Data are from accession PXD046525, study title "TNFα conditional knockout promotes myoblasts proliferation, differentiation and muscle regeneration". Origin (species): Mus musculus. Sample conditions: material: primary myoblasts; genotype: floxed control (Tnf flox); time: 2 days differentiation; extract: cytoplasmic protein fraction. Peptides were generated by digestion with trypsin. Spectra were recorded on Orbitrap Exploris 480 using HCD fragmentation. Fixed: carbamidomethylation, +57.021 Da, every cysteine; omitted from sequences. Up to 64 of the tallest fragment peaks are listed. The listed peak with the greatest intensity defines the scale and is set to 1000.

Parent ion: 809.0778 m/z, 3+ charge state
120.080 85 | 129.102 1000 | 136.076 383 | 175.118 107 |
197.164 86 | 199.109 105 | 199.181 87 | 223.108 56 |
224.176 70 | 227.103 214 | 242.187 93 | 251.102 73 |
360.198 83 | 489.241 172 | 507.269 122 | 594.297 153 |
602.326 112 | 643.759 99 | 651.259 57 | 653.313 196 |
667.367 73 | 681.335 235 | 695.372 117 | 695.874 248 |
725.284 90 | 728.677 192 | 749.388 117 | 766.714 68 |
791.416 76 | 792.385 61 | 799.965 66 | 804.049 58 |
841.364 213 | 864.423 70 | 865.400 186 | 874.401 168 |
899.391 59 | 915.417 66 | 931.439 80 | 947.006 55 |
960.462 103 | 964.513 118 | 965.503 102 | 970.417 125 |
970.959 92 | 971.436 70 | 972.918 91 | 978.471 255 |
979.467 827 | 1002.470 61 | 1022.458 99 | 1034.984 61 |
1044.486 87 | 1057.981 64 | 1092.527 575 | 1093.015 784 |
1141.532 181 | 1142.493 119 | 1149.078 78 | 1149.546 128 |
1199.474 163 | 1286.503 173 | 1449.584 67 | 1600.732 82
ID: KLPEPLFTDDKYNDFIEANR, secure
Modified residues: none
Chemical formula: C110H165N27O35
Calculated mass: 2424.1961 Da
Precursor mass error: +6.4 ppm
Explained intensity: 40%
Neutral mass: 2424.212 Da
Fragment matches:
120.080 85 "imm(F)" | 129.102 1000 "unassigned" | 136.076 383 "imm(Y)" | 175.118 107 "y1" |
197.164 86 "unassigned" | 199.109 105 "unassigned" | 199.181 87 "unassigned" | 223.108 56 "unassigned" |
224.176 70 "b2-H2O" | 227.103 214 "unassigned" | 242.187 93 "b2" | 251.102 73 "unassigned" |
360.198 83 "y3" | 489.241 172 "y4" | 507.269 122 "unassigned" | 594.297 153 "unassigned" |
602.326 112 "y5" | 643.759 99 "unassigned" | 651.259 57 "unassigned" | 653.313 196 "unassigned" |
667.367 73 "unassigned" | 681.335 235 "unassigned" | 695.372 117 "unassigned" | 695.874 248 "unassigned" |
725.284 90 "unassigned" | 728.677 192 "y18 3+" | 749.388 117 "y6" | 766.714 68 "unassigned" |
791.416 76 "unassigned" | 792.385 61 "unassigned" | 799.965 66 "unassigned" | 804.049 58 "unassigned" |
841.364 213 "unassigned" | 864.423 70 "y7" | 865.400 186 "y14-H2O 2+" | 874.401 168 "y14 2+" |
899.391 59 "unassigned" | 915.417 66 "unassigned" | 931.439 80 "unassigned" | 947.006 55 "unassigned" |
960.462 103 "y8-H2O" | 964.513 118 "unassigned" | 965.503 102 "unassigned" | 970.417 125 "unassigned" |
970.959 92 "y16-NH3 2+" | 971.436 70 "unassigned" | 972.918 91 "unassigned" | 978.471 255 "y8" |
979.467 827 "y16 2+" | 1002.470 61 "unassigned" | 1022.458 99 "unassigned" | 1034.984 61 "y17-H2O 2+" |
1044.486 87 "unassigned" | 1057.981 64 "unassigned" | 1092.527 575 "y18 2+" | 1093.015 784 "unassigned" |
1141.532 181 "y9" | 1142.493 119 "unassigned" | 1149.078 78 "y19 2+" | 1149.546 128 "unassigned" |
1199.474 163 "unassigned" | 1286.503 173 "unassigned" | 1449.584 67 "unassigned" | 1600.732 82 "y13"